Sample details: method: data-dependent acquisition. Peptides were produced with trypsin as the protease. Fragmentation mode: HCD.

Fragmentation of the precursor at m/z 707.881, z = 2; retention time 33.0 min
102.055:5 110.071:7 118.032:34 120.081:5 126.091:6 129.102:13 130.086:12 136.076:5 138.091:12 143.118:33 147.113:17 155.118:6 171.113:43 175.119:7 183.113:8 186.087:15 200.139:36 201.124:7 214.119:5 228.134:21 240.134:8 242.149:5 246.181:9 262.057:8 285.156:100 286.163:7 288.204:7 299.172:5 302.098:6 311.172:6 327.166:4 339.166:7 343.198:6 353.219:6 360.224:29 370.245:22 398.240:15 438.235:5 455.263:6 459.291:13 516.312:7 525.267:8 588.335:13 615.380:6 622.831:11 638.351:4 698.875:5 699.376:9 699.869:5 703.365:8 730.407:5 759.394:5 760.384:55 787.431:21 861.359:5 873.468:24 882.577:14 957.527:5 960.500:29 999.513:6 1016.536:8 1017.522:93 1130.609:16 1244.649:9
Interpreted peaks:
147.113 y1+
246.181 y2+
360.224 y3+
459.291 y4+
588.335 y5+
703.365 y6+
760.384 y7+
873.468 y8+
960.500 y9+
1017.522 y10+
1130.609 y11+
1244.649 y12+
622.831 y12++
171.113 b2+
285.156 b3+
398.240 b4+
455.263 b5+
129.102 y1-H2O+
130.086 y1-NH3+
343.198 y3-NH3+
999.513 y10-H2O+
438.235 b5-NH3+
525.267 b6-NH3+
638.351 b7-NH3+
143.118 a2+
370.245 a4+
698.875 precursor-H2O++
183.113 SL-H2O internal
186.087 AN internal
200.139 NL-CO internal
201.124 SL internal
214.119 VN internal
228.134 NL internal
299.172 ANL internal
302.098 GDQ[Deamidated] internal
Interpretation: VANLGSLGDQ[Deamidated]VNVK [99%]
Mods: deamidation on Q10
Chemical formula: C60H103N17O22
Theoretical neutral mass: 1413.7464 Da
Backbone bonds with an ion: 12 of 13
Order not shown by the fragments: V1-A2